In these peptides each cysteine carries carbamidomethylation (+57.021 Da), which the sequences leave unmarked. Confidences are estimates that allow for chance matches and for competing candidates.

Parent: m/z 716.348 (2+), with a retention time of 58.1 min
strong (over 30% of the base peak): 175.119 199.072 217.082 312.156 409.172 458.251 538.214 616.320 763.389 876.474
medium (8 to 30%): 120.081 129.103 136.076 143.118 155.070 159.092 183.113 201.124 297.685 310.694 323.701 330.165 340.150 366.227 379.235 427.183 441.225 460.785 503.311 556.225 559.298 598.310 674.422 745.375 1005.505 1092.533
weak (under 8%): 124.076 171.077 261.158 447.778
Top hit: (pyro)-QDISELFGTPWR
Conf.: 99%
PTMs: cyclisation to pyroglutamate on the N-terminus
Matched intensity: 83%
Bond coverage: 8 of 11
Precursor neutral mass: 1430.681 Da
Labelled peaks: [(120.081, "Imm-F"), (159.092, "Imm-W"), (175.119, "y1"), (183.113, "internal IS-18"), (199.072, "a2"), (201.124, "internal IS"), (217.082, "internal SE"), (261.158, "internal LF"), (312.156, "a3"), (330.165, "internal ISE"), (340.150, "b3"), (409.172, "b4-18"), (427.183, "b4"), (441.225, "y3-17"), (458.251, "y3"), (538.214, "b5-18"), (556.225, "b5"), (559.298, "y4"), (598.310, "y5-18"), (616.320, "y5"), (745.375, "y6-18"), (763.389, "y6"), (876.474, "y7")]

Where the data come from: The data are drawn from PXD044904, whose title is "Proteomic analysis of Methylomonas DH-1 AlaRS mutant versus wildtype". Sample source (organism): Methylomonas sp. Sample details: strain: DH-1; material: cells; medium: nitrate mineral salts medium with 20% methane. Protease: trypsin. Acquisition: HCD on Q Exactive Plus.